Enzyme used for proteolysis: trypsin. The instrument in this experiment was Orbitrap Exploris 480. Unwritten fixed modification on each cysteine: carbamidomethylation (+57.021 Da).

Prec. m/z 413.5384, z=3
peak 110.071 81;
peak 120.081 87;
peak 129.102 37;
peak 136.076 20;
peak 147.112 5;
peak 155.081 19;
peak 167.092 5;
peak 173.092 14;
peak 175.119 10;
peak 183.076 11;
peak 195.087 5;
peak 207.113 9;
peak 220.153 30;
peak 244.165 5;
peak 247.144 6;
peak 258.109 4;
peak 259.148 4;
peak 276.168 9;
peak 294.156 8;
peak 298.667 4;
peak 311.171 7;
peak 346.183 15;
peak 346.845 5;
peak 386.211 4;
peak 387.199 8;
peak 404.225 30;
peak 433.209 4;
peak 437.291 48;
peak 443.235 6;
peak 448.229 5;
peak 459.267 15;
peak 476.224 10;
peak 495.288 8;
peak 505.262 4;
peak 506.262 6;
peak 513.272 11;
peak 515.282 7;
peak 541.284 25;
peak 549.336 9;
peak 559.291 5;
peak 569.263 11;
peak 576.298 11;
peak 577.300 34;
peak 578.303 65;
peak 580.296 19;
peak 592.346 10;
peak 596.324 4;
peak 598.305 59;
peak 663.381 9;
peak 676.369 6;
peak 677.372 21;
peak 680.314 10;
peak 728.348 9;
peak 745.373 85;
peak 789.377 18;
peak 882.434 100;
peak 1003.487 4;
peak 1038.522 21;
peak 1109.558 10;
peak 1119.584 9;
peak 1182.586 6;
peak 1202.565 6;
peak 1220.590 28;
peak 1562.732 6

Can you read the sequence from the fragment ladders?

Neutral precursor mass: 1237.593 Da, from m/z 413.5384 at charge 3+.

The y ladder begins at 19.018 (water plus a proton) and is read from the C-terminus:
y1 175.119: +156.101 = R
y2 276.168: +101.049 = T
y3 404.225: +128.057 = Q
y4 541.284: +137.059 = H
y5 598.305: +57.021 = G
y6 745.373: +147.068 = F
y7 882.434: +137.061 = H
y 1038.522: +156.088 = a gap consistent with R, or G + V
y 1109.558: +71.036 = A
Intact peptide (MH+) less the final y ion: 129.04 = E

These singly charged ions give only part of the sequence: EA<gap 156.088>HFGHQTR.

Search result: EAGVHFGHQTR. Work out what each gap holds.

The gap of 156.088 is GV, calculated 156.090.
Calculated mass 1237.595 Da; observed 1237.593 Da.

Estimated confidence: 99%
Labelled peaks:
mz,ion
110.071,immonium H
120.081,immonium F
167.092,int GH-CO
173.092,a2
175.119,y1
183.076,b2-H2O
195.087,int GH
258.109,b3
276.168,y2
294.156,int GVH
346.845,y9+++
386.211,y3-H2O
387.199,y3-NH3
404.225,y3
433.209,y7-NH3++
476.224,b5-H2O
541.284,y4
580.296,y5-H2O
598.305,y5
680.314,b7-H2O
728.348,y6-NH3
745.373,y6
882.434,y7
1038.522,y9
1109.558,y10